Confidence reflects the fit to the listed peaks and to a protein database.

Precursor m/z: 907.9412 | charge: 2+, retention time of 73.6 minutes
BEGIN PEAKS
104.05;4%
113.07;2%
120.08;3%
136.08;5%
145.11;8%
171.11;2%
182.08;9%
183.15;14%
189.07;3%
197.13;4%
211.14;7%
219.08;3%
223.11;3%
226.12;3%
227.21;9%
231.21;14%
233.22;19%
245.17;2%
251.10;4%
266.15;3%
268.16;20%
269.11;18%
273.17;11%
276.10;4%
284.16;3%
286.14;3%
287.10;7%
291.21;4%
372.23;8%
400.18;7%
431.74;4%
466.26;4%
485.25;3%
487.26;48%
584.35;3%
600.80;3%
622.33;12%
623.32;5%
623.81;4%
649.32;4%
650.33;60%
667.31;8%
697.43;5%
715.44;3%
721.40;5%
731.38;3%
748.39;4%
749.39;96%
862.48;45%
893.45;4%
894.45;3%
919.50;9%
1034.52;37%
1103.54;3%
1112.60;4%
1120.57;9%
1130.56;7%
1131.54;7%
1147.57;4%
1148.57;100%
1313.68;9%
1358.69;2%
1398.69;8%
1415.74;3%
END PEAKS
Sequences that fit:
#1 (itraq4)-QVDYVLGDNPLGMSY: near certain
Chemical formula: C78[13C]3H123N18[15N]O26S | Error: +0.0 ppm | Cleavages seen: 12 of 14 | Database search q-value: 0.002 | Measured neutral mass: 1813.868 Da
Explained peaks:
BEGIN PEAKS
104.05;4% <Imm-M>
113.07;2% <n/a>
120.08;3% <n/a>
136.08;5% <Imm-Y>
145.11;8% <tag ion>
171.11;2% <int. LG>
182.08;9% <y1>
183.15;14% <int. PL-CO>
189.07;3% <int. GM>
197.13;4% <n/a>
211.14;7% <int. PL>
219.08;3% <int. MS>
223.11;3% <n/a>
226.12;3% <n/a>
227.21;9% <n/a>
231.21;14% <n/a>
233.22;19% <n/a>
245.17;2% <a1>
251.10;4% <y2-H2O>
266.15;3% <n/a>
268.16;20% <int. PLG>
269.11;18% <y2>
273.17;11% <b1>
276.10;4% <int. GMS>
284.16;3% <n/a>
286.14;3% <int. LGD>
287.10;7% <int. GDN>
291.21;4% <n/a>
372.23;8% <b2>
400.18;7% <int. LGDN>
431.74;4% <n/a>
466.26;4% <n/a>
485.25;3% <n/a>
487.26;48% <b3>
584.35;3% <n/a>
600.80;3% <n/a>
622.33;12% <a4>
623.32;5% <n/a>
623.81;4% <n/a>
649.32;4% <n/a>
650.33;60% <b4>
667.31;8% <y6>
697.43;5% <n/a>
715.44;3% <n/a>
721.40;5% <a5>
731.38;3% <b5-H2O>
748.39;4% <n/a>
749.39;96% <b5>
862.48;45% <b6>
893.45;4% <n/a>
894.45;3% <n/a>
919.50;9% <b7>
1034.52;37% <b8>
1103.54;3% <n/a>
1112.60;4% <n/a>
1120.57;9% <a9>
1130.56;7% <b9-H2O>
1131.54;7% <b9-NH3>
1147.57;4% <n/a>
1148.57;100% <b9>
1313.68;9% <n/a>
1358.69;2% <b11>
1398.69;8% <b12-NH3>
1415.74;3% <n/a>
END PEAKS

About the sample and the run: The study covers Triticum aestivum and Triticum turgidum subsp. durum. Sample conditions: material: wholemeal flour (grain); extract: total extractable protein (50% 1-propanol, Tris-HCl, DTT), tryptic peptides; itraq mix: control cultivar (114, 116) and ATI-silenced line (115, 117). Cleaved with trypsin. Instrument: Q Exactive HF.